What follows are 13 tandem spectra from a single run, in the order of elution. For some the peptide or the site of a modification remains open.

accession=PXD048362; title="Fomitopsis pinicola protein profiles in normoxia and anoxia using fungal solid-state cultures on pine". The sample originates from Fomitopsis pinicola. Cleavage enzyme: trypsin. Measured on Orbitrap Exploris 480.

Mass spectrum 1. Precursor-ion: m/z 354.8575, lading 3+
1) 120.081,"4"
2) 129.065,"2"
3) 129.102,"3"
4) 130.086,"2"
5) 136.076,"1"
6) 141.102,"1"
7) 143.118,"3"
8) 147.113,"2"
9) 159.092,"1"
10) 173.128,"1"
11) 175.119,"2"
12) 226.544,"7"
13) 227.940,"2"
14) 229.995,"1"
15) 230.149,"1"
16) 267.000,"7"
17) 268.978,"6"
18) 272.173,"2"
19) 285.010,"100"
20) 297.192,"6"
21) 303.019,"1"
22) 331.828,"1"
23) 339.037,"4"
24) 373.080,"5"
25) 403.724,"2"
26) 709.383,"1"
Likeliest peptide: GAGAPADFTKK
Assignment confidence: 0.90
Explained intensity: 11%
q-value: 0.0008
Neutral mass: 1061.551 Da
Assignments: 120.081 [F immonium] | 129.102 [y1-H2O] | 147.113 [y1] | 403.724 [y7 2+] | 129.065 [b2] | 130.086 [y1-NH3] | 709.383 [y6]

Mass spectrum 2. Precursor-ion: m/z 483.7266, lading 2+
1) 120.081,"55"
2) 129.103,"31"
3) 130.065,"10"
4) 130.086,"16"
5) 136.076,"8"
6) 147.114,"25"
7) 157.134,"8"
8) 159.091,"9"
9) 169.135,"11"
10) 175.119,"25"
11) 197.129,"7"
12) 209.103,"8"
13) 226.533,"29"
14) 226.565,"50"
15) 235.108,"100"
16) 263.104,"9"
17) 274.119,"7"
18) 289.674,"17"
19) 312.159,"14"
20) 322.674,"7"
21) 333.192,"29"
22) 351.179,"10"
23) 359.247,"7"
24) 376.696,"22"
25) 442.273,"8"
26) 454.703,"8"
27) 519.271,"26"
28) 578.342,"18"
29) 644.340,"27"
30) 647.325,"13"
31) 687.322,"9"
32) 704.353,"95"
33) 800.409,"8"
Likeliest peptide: DFGQC(+57.02)AIR
Assignment confidence: 0.99
Explained intensity: 46%
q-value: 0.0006
Neutral mass: 965.439 Da
Assignments: 235.108 [a2] | 704.353 [y6] | 120.081 [F immonium] | 519.271 [y4] | 175.119 [y1] | 647.325 [y5] | 687.322 [y6-NH3] | 263.104 [b2] | 359.247 [y3]

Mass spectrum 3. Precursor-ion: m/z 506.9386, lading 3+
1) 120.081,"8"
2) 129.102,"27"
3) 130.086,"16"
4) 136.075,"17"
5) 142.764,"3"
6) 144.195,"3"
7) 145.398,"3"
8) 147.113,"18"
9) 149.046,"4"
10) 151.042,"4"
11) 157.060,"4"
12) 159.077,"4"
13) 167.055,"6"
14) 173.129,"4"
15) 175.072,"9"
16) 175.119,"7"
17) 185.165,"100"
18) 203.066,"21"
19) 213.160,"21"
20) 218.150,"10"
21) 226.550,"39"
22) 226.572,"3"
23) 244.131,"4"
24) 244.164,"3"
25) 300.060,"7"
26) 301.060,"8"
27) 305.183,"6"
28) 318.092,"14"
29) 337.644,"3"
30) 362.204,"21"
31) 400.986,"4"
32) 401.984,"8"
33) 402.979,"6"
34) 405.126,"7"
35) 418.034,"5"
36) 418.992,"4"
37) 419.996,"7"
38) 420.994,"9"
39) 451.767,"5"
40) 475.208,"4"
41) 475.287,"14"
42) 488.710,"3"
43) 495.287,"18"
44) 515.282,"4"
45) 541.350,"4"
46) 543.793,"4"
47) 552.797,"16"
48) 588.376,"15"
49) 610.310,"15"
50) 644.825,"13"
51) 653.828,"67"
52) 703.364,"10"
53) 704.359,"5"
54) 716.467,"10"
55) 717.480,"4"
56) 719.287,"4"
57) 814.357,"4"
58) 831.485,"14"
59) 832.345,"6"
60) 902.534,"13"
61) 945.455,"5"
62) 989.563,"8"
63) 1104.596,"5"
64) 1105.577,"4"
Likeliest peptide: LVSDDSADKLIGSAK
Assignment confidence: 0.99
Explained intensity: 70%
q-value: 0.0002
Neutral mass: 1517.794 Da
Assignments: 185.165 [a2] | 653.828 [y13 2+] | 129.102 [y1-H2O] | 203.066 [int SD] | 362.204 [y4] | 213.160 [b2] | 495.287 [y10 2+] | 147.113 [y1] | 552.797 [y11 2+] | 130.086 [y1-NH3] | 588.376 [y6] | 610.310 [y12 2+] | 831.485 [y8] | 475.287 [y5] | 318.092 [int SDD] | 902.534 [y9] | 644.825 [y13-H2O 2+] | 716.467 [y7] | 218.150 [y2] | 703.364 [y14 2+] | 175.072 [int SD-CO] | 989.563 [y10] | 405.126 [int SDDS] | 305.183 [y3] | 1104.596 [y11] | 451.767 [y9 2+] | 543.793 [y11-H2O 2+] | 244.131 [int DK] | 159.077 [int SA]

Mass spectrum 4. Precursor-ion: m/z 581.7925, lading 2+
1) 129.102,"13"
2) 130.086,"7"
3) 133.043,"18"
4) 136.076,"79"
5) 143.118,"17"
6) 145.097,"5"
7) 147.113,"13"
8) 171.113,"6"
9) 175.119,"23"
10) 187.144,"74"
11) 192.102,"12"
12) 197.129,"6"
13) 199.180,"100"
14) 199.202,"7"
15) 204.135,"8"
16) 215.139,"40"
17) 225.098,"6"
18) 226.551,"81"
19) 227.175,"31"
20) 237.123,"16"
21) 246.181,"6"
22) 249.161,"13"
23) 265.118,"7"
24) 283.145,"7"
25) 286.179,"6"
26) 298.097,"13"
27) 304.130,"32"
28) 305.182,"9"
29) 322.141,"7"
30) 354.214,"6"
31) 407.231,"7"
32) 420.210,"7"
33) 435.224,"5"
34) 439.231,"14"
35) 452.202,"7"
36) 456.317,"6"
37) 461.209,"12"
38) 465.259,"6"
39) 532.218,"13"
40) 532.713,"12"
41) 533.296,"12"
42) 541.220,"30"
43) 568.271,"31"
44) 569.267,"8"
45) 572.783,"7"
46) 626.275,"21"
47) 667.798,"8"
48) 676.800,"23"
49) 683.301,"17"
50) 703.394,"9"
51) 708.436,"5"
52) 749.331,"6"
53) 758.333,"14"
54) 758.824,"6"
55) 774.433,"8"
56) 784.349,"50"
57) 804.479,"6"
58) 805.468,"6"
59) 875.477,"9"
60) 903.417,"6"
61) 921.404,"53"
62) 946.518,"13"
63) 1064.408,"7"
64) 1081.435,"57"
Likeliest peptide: QMEQLLDTGK
Assignment confidence: 0.90
Explained intensity: 7%
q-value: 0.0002
Neutral mass: 1161.570 Da
Assignments: 129.102 [y1-H2O] | 147.113 [y1] | 533.296 [y5] | 305.182 [y3] | 774.433 [y7] | 204.135 [y2] | 572.783 [parent-H2O 2+] | 130.086 [y1-NH3] | 420.210 [y4]
Likely co-fragmented peptide: ILYTGIC(+57.02)HTDEYTR/3 at m/z 581.28, with 175.119 [y1] | 227.175 [b2] | 439.231 [y3] | 568.271 [y4] | 683.301 [y5] | 784.349 [y6] | 921.404 [y7] | 1081.435 [y8]

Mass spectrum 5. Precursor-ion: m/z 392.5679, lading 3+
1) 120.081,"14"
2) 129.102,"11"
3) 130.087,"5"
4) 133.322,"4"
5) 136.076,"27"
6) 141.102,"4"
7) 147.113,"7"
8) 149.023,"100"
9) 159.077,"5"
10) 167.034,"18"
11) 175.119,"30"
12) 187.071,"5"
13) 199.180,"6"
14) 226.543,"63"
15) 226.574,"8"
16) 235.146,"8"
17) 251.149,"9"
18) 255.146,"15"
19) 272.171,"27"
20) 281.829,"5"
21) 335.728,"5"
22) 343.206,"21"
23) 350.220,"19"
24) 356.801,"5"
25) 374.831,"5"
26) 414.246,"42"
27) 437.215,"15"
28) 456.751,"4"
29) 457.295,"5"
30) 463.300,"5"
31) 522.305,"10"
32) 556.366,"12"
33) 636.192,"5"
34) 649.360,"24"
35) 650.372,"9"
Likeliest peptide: VLHLADIAAPR
Assignment confidence: 0.99
Explained intensity: 36%
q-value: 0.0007
Neutral mass: 1174.682 Da
Assignments: 414.246 [y4] | 175.119 [y1] | 272.171 [y2] | 649.360 [b6] | 343.206 [y3] | 350.220 [b3] | 255.146 [y2-NH3] | 437.215 [int HLAD] | 463.300 [b4]

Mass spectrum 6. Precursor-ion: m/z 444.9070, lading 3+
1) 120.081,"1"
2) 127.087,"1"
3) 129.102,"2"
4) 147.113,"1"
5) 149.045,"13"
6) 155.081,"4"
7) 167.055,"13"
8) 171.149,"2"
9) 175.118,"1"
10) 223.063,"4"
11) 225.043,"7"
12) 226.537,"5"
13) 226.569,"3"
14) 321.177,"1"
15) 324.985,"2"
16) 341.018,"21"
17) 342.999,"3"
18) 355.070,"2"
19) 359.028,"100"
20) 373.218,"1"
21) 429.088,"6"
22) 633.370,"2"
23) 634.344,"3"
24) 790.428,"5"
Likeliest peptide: VVNYSHLFPTR
Assignment confidence: 0.90
Explained intensity: 4%
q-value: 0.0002
Neutral mass: 1331.699 Da
Assignments: 171.149 [a2] | 633.370 [y5] | 120.081 [F immonium] | 373.218 [y3] | 175.118 [y1]

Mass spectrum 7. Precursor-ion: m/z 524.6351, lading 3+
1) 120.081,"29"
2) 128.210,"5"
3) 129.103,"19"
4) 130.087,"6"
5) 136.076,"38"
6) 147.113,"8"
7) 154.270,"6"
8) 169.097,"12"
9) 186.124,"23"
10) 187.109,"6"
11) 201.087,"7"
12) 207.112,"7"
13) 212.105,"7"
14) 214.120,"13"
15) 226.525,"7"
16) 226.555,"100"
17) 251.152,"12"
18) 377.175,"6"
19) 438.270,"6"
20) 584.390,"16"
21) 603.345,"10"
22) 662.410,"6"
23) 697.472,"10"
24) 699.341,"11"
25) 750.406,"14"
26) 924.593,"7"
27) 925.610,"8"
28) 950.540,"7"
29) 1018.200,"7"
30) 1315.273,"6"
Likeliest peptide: NVYAEAGGILPALRK
Assignment confidence: 0.90
Explained intensity: 35%
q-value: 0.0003
Neutral mass: 1570.883 Da
Assignments: 136.076 [Y immonium] | 186.124 [a2] | 129.103 [y1-H2O] | 584.390 [y5] | 214.120 [b2] | 697.472 [y6] | 147.113 [y1] | 924.593 [y9] | 130.087 [y1-NH3] | 377.175 [b3]

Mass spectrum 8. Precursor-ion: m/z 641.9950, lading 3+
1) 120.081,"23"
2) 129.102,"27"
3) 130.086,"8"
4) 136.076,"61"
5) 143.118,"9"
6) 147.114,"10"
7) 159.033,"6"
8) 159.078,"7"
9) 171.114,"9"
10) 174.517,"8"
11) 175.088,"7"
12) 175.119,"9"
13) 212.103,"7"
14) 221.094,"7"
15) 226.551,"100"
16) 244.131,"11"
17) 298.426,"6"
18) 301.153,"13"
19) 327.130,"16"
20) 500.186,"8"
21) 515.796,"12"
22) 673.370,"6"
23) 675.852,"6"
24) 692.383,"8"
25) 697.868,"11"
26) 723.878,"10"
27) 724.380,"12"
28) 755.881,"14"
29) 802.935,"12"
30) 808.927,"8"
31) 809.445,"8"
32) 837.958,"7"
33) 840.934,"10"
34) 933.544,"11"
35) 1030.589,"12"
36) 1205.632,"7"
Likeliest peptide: SGVGISAM(+15.99)SVLRPDLM(+15.99)MK
Assignment confidence: 0.40
Runners-up: SGVGISAM(+15.99)SVLRPDLMM(+15.99)K - 0.40; SGVGISAMSVLRPDLM(+15.99)M(+15.99)K - 0.05
These differ only in where the modification sits.
Neutral mass: 1922.963 Da
Assignments (first sequence): 129.102 [y1-H2O] | 755.881 [y13 2+] | 301.153 [b4] | 724.380 [y13-CH4SO 2+ 13C] | 244.131 [b3] | 147.114 [y1] | 723.878 [y13-CH4SO 2+] | 840.934 [y15 2+] | 130.086 [y1-NH3]

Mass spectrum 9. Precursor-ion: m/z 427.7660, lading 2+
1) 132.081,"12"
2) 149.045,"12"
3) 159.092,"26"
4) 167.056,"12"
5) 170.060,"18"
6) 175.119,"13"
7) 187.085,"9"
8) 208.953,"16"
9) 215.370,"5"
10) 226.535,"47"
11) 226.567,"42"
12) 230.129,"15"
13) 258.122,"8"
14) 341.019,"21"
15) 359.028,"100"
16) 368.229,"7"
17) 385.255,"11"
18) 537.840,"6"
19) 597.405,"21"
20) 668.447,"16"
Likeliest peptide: WALVPLR
Assignment confidence: 0.99
Explained intensity: 28%
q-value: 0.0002
Neutral mass: 853.517 Da
Assignments: 159.092 [W immonium] | 597.405 [y5] | 668.447 [y6] | 230.129 [a2] | 175.119 [y1] | 385.255 [y3] | 258.122 [b2] | 368.229 [y3-NH3]

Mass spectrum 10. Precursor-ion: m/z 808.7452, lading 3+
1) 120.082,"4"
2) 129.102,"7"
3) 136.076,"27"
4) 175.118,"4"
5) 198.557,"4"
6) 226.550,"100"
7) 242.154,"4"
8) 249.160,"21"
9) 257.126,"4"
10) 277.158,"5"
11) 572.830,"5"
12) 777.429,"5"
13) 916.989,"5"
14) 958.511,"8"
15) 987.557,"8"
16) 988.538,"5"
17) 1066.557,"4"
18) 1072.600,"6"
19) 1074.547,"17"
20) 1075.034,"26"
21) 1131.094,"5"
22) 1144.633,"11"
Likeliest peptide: YLGEETARPAYGEPIIDVFQR
Assignment confidence: 0.90
Explained intensity: 35%
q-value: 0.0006
Neutral mass: 2423.214 Da
Assignments: 136.076 [Y immonium] | 249.160 [a2] | 1074.547 [y19 2+] | 987.557 [y8] | 916.989 [y16 2+] | 777.429 [y6] | 1131.094 [y20 2+] | 277.158 [b2] | 120.082 [F immonium] | 175.118 [y1]

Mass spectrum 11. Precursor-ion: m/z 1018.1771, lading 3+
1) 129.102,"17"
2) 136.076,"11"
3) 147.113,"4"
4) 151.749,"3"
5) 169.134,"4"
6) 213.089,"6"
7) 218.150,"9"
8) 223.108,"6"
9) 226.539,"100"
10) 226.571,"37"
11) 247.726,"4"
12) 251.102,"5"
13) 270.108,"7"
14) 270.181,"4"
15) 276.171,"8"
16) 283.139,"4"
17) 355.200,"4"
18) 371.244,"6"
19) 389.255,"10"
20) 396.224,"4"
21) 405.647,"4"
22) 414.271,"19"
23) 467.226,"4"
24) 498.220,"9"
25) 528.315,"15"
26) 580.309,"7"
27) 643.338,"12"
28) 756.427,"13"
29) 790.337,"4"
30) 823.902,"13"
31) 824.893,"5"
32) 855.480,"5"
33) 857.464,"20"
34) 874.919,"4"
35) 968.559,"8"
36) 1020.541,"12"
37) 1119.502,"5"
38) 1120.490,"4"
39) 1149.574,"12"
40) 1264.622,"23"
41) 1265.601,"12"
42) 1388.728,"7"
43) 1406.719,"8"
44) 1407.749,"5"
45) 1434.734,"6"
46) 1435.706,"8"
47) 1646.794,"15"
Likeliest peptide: FKLPSPNAISYSTPDGLDEYTLDNPVAK
Assignment confidence: 0.99
Explained intensity: 58%
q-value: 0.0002
Neutral mass: 3051.509 Da
Assignments: 1264.622 [y11] | 857.464 [y8] | 414.271 [y4] | 129.102 [y1-H2O] | 1646.794 [y15] | 528.315 [y5] | 823.902 [y15 2+] | 756.427 [y7] | 1020.541 [y9] | 643.338 [y6] | 1149.574 [y10] | 136.076 [Y immonium] | 389.255 [b3] | 498.220 [int PDGLD] | 218.150 [y2] | 968.559 [b9] | 276.171 [b2] | 1406.719 [b13] | 580.309 [int PSPNAI] | 270.108 [int PDG] | 1388.728 [b13-H2O] | 223.108 [int SY-CO] | 371.244 [b3-H2O] | 213.089 [int PD] | 855.480 [b8] | 251.102 [int SY] | 147.113 [y1] | 467.226 [int PSPNA] | 283.139 [int PNA] | 396.224 [int PNAI]

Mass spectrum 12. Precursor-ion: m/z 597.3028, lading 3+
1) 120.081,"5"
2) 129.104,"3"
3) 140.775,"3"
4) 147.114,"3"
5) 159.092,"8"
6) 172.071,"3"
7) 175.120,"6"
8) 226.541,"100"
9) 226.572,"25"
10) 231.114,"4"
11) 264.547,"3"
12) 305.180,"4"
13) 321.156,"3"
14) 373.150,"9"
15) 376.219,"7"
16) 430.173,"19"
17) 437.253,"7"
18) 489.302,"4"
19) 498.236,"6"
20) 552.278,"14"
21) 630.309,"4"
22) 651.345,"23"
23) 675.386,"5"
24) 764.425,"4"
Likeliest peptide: TGSALEAVEEQWLASAK
Assignment confidence: 0.90
Explained intensity: 14%
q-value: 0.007
Neutral mass: 1788.887 Da
Assignments: 159.092 [W immonium] | 376.219 [y4] | 675.386 [y6] | 489.302 [y5] | 630.309 [b7] | 305.180 [y3] | 147.114 [y1] | 129.104 [y1-H2O]

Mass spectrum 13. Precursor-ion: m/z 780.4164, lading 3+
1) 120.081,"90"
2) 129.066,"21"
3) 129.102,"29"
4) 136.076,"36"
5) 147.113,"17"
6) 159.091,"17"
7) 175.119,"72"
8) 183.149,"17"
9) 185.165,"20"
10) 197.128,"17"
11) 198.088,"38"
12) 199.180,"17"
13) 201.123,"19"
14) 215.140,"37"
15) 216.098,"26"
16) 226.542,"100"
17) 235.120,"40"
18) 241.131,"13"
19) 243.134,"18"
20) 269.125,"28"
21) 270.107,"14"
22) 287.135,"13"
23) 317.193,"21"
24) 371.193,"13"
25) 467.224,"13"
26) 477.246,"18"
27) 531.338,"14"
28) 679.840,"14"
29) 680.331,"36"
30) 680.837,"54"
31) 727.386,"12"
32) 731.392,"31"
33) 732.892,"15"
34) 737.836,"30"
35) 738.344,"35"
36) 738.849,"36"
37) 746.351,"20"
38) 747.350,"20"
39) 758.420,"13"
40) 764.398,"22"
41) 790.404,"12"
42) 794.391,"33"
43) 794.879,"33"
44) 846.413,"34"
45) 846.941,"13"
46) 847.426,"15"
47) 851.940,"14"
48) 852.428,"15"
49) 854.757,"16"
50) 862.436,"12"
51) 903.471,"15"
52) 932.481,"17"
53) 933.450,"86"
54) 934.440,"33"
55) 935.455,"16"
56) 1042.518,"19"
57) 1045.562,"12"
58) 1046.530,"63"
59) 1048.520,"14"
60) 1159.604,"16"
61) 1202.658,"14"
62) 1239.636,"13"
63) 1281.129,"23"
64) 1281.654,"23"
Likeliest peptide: ELNQLKGPAQTLLSDWLDAAR
Assignment confidence: 0.90
Explained intensity: 25%
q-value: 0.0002
Neutral mass: 2338.227 Da
Assignments: 933.450 [y8] | 175.119 [y1] | 1046.530 [y9] | 215.140 [a2] | 846.413 [y7] | 731.392 [y6] | 317.193 [y3] | 243.134 [b2] | 159.091 [W immonium] | 1159.604 [y10] | 371.193 [int LDAA] | 467.224 [y8 2+]